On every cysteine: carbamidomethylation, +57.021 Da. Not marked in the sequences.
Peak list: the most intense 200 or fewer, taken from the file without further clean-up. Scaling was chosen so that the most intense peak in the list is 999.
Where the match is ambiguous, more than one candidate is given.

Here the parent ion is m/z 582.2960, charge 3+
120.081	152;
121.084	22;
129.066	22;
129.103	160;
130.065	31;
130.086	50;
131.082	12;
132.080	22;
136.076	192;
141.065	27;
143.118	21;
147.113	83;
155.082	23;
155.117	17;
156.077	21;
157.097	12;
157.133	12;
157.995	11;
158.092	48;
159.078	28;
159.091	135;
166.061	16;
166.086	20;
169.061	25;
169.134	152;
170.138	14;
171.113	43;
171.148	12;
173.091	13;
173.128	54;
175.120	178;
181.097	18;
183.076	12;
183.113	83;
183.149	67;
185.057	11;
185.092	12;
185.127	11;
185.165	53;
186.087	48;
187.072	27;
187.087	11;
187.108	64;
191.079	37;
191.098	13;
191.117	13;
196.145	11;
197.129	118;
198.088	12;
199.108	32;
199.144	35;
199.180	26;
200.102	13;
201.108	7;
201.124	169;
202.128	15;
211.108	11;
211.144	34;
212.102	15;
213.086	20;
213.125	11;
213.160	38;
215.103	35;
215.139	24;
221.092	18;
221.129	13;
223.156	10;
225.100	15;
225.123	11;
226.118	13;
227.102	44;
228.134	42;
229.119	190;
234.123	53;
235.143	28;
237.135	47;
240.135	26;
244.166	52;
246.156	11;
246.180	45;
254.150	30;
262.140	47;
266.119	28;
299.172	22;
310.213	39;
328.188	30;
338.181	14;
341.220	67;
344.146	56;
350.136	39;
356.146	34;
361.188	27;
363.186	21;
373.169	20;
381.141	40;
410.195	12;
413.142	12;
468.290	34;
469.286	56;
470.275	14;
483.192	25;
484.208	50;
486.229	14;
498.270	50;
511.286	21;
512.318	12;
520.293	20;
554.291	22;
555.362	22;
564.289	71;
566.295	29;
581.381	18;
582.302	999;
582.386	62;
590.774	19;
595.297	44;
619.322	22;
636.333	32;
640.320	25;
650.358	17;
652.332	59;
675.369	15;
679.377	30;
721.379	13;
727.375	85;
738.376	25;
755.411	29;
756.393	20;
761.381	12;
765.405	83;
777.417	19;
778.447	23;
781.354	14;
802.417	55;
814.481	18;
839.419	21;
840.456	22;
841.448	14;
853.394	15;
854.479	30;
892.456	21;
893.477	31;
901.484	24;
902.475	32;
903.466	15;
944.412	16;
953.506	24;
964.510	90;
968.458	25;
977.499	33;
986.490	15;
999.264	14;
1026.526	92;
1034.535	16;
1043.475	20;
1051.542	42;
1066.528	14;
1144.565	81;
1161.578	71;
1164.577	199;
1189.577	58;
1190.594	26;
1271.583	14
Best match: LDVEVYGEITQHDVK
Estimated probability: 99%
Chemical formula: C77H121N19O27
Calculated mass: 1743.8679 Da
Error: -1.0 ppm
Explained intensity: 34%
Bonds covered: 9 of 14
Protein: D-3-phosphoglycerate dehydrogenase (serA1, A0ABY3YXS1)
Location: 349-363
Residues whose order the peaks leave open: L1-D2, E4-V5, G7-E8, T10-Q11, H12-D13
Ion assignments: y1-H2O (129.103), y1-NH3 (130.086), Y immonium (136.076), y1 (147.113), a2 (201.124), a2 iso1 (202.128), b2-H2O (211.108), b2 (229.119), y2 (246.180), b3 (328.188), internal-DVE (344.146), internal-YGE (350.136), y4 (498.270), parent^3+ (582.302), y10^2+ (595.297), y6 (727.375), y7 (840.456), y9 (1026.526), y10 (1189.577)

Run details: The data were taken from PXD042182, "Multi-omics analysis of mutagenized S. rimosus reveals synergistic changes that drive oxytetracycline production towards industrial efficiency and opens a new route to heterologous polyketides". The sample material stems from Streptomyces rimosus subsp. rimosus. Conditions of this sample: material: cells. The digest was prepared with trypsin. Instrument of acquisition: Q Exactive HF. Where isotope peaks gave a fragment's charge, it was converted to its singly charged m/z.